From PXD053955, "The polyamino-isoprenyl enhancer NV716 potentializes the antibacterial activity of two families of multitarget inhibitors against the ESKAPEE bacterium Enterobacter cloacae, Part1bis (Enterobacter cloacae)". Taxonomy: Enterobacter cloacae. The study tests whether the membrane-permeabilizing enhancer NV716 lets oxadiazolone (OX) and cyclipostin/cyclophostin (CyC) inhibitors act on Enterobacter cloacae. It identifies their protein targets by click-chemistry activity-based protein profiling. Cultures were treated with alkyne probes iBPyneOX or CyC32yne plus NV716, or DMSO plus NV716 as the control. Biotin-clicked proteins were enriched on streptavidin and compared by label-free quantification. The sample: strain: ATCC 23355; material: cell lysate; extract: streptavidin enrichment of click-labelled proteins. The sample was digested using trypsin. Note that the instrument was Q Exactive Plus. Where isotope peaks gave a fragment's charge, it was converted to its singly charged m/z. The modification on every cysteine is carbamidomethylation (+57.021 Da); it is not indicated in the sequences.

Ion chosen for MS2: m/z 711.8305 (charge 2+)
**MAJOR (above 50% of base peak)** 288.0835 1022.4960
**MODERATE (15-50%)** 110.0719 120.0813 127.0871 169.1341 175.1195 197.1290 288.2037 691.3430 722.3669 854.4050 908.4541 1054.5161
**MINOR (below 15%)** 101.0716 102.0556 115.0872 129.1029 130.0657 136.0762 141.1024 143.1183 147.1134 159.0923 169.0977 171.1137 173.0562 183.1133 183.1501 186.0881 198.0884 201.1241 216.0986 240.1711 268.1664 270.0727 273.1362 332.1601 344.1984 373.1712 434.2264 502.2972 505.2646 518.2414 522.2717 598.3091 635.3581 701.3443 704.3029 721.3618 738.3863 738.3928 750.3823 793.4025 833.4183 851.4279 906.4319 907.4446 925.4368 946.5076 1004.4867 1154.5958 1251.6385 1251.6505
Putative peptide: DGDLPAYWADATK (confidence 0.99)
Molecular formula: C64H91N15O22 | Calculated monoisotopic mass: 1421.6463 Da | Precursor error: +0.1 ppm | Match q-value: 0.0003 | Stretches of unproven order: D1-G2, D10-T12
Marked peaks: y1-H2O (129.1029), imm. Y (136.0762), y1 (147.1134), imm. W (159.0923), b2 (173.0562), b3-H2O (270.0727), b3 (288.0835), int. PAY (332.1601), y4 (434.2264), y5 (505.2646), int. PAYW (518.2414), y6 (691.3430), int. PAYWAD (704.3029), y7 (854.4050), y8 (925.4368), y9-H2O (1004.4867), y9 (1022.4960)